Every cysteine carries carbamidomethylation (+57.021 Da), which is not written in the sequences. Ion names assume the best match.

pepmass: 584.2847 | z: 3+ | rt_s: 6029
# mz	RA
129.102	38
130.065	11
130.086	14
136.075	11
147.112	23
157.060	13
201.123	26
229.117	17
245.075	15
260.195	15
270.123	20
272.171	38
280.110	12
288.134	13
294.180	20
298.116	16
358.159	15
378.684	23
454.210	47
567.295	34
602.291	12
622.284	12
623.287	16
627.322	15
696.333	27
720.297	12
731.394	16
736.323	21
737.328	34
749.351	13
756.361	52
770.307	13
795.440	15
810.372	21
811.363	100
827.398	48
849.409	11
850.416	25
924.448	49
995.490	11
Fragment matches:
147.112 y1
294.180 y2
454.210 y3
567.295 y4
696.333 y5
811.363 y6
924.448 y7
995.490 y8
627.322 b6
756.361 b7
378.684 b7 2+
827.398 b8
129.102 y1-H2O
130.086 y1-NH3
810.372 b8-NH3
201.123 int. LD-CO
229.117 int. LD
245.075 int. DE
358.159 int. LDE
Rank 1: KAQQGNEALDEICFK
Confidence: 0.99
Alternatives: n/a
PTMs: only the fixed ones | Monoisotopic mass: 1749.8356 Da | Taxon: Homo sapiens | Order taken from the database: K1-N6

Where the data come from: Species: Homo sapiens. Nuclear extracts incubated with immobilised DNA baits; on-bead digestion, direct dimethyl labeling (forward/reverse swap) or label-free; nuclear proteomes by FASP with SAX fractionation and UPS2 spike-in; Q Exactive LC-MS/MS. Conditions of this sample: strain: K562; treatment: none (nuclear proteome); extract: nuclear extract, FASP digest; method: label-free, SAX fractionation; fraction: SAX pH 8. Protein cleavage by trypsin. The fragmentation method was HCD.